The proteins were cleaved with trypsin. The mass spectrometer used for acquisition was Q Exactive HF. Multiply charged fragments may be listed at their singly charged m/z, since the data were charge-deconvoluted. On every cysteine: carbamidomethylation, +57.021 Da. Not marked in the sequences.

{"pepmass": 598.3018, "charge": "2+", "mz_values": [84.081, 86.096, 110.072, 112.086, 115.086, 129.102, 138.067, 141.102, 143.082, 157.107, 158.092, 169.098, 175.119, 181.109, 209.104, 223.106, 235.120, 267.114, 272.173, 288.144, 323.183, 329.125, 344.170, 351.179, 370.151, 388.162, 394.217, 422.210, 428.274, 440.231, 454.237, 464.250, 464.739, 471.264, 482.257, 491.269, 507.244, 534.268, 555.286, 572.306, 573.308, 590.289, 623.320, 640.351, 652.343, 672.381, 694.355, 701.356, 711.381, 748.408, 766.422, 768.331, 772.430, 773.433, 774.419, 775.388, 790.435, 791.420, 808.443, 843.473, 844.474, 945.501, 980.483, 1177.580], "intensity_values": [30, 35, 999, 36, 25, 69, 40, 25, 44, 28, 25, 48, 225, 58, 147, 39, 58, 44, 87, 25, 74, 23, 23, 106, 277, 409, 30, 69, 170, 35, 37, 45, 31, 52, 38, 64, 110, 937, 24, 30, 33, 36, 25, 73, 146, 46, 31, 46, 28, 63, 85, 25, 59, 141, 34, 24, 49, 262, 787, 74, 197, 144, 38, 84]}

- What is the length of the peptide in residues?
  10 amino acid residues.

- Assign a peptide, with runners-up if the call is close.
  {"SYHPAPDRPR": 0.99}

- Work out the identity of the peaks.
  110.072 imm. H; 112.086 imm. R-NH3; 141.102 int. PA-CO; 157.107 y(1)-H2O; 158.092 y(1)-NH3; 169.098 int. PA; 175.119 y(1); 223.106 a(2); 235.120 int. HP; 272.173 y(2); 370.151 b(3)-H2O; 388.162 b(3); 428.274 y(3); 464.250 y(8)-H2O++; 464.739 y(8)-NH3++; 623.320 y(5)-NH3; 640.351 y(5); 694.355 y(6)-NH3; 711.381 y(6); 768.331 b(7); 790.435 y(7)-H2O; 791.420 y(7)-NH3; 808.443 y(7); 945.501 y(8)

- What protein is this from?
  Phenyloxazoline synthase MbtB (mbtB1, A0ABY3YX84), residues 13 to 22.

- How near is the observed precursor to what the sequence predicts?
  The calculated value is m/z 598.3020, and the resulting error is -0.3 ppm.

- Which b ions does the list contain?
  b3 and b7.